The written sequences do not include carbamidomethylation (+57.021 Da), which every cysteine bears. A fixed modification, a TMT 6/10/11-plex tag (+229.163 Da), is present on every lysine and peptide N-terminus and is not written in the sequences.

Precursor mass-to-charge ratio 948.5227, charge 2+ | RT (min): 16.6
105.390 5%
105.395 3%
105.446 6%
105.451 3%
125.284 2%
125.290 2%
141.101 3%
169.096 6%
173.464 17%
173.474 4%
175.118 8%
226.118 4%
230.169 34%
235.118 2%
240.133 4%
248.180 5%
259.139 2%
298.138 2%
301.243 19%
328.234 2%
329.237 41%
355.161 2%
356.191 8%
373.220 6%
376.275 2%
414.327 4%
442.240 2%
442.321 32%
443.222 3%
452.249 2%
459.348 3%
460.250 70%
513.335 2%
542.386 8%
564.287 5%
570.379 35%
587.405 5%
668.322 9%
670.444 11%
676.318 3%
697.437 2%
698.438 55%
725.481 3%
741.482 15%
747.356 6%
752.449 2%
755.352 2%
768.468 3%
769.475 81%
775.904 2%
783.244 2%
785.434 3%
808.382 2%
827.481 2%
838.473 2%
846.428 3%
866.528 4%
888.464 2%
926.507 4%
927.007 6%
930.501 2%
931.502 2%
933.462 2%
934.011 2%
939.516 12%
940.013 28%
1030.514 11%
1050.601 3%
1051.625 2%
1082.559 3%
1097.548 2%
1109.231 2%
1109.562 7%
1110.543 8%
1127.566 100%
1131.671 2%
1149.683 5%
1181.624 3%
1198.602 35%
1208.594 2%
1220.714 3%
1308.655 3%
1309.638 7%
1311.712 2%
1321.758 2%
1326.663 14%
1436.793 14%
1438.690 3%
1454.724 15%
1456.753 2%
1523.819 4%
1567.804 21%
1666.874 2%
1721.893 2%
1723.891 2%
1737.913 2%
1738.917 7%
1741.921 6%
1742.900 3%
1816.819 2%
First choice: VLQQAPPSVATDSPTR (prob. 99%)
Chemical formula: C79[13C]4H139N22[15N]O27
Error: -0.4 ppm
Matched intensity: 82%
Backbone bonds with an ion: 14 of 15
Precursor neutral mass: 1895.031 Da
Order not shown by the fragments: P14-T15
What each peak is: 175.118 (y1+); 373.220 (y3+); 460.250 (y4+); 676.318 (y6+); 747.356 (y7+); 846.428 (y8+); 933.462 (y9+); 1030.514 (y10+); 1127.566 (y11+); 564.287 (y11++); 1198.602 (y12+); 1326.663 (y13+); 1454.724 (y14+); 1567.804 (y15+); 329.237 (b1+); 442.321 (b2+); 570.379 (b3+); 698.438 (b4+); 769.475 (b5+); 866.528 (b6+); 1149.683 (b9+); 1220.714 (b10+); 1321.758 (b11+); 1436.793 (b12+); 1523.819 (b13+); 259.139 (y2-NH3+); 356.191 (y3-NH3+); 442.240 (y4-H2O+); 443.222 (y4-NH3+); 1109.562 (y11-H2O+); 1110.543 (y11-NH3+); 1308.655 (y13-H2O+); 1309.638 (y13-NH3+); 752.449 (b5-NH3+); 1131.671 (b9-H2O+); 301.243 (a1+); 414.327 (a2+); 542.386 (a3+); 670.444 (a4+); 741.482 (a5+); 939.516 (parent-H2O++); 940.013 (parent-NH3++); 141.101 (internal-AP-CO); 169.096 (internal-AP); 452.249 (internal-PPSVA); 230.169 (cleaved tag)

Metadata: The analysed material came from Thermochaetoides thermophila. Conditions of this sample: strain: CGMCC 3.17990; material: mycelium; medium: CCM medium; time: 3 days growth; temperature: 30, 50 and 55 °C mixed in one TMT set; fraction: 6. Proteolytic enzyme: trypsin. Fragment spectra were generated by HCD and measured on Q Exactive Plus.